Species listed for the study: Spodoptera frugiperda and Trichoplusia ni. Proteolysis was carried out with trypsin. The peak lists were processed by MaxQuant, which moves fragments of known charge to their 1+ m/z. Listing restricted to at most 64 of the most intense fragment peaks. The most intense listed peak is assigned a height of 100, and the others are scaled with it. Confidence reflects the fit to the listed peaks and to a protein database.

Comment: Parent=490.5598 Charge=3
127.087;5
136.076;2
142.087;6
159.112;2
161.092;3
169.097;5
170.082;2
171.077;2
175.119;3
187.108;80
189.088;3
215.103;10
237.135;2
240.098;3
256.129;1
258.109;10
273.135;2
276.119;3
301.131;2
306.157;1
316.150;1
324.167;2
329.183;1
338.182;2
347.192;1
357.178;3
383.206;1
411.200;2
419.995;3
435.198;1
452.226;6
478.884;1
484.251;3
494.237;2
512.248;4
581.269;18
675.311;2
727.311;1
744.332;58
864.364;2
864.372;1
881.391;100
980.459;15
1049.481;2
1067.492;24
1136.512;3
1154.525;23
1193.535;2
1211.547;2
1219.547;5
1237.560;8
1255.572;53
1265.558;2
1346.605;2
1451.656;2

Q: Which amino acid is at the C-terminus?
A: The residue is arginine (R).

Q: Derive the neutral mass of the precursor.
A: (m/z − 1.00728) × 3 = 1468.658 Da.

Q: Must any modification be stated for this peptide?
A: No modification to report.

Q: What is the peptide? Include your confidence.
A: DVTSSVHYENYR
Conf.: very high, 99%

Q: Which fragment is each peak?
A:
ion	m/z
y6	881.391
a2	187.108
y5	744.332
y10	1255.572
y8	1067.492
y9	1154.525
y4	581.269
y7	980.459
b2	215.103
int TSS-H2O	258.109
y10-H2O	1237.560
y3	452.226
int TSS	276.119
y1	175.119
int TS-CO	161.092
y9-H2O	1136.512
int TS	189.088
y6-NH3	864.364
int TS-H2O	171.077
int SVH	324.167
y2	338.182
int HY	301.131
y8-H2O	1049.481
int SSVH	411.200
imm Y	136.076
int VH	237.135
int HY-CO	273.135
y5-NH3	727.311
y3-NH3	435.198
int SVH-H2O	306.157
b3	316.150

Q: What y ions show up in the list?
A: y1, y2, y3, y4, y5, y6, y7, y8, y9 and y10.

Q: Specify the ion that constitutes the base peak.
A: The ion observed at m/z 881.391 is y6. It represents the last 6 residues (HYENYR), charge 1+.

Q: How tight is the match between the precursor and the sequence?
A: Calculation gives m/z 490.5600, hence an error of -0.5 ppm.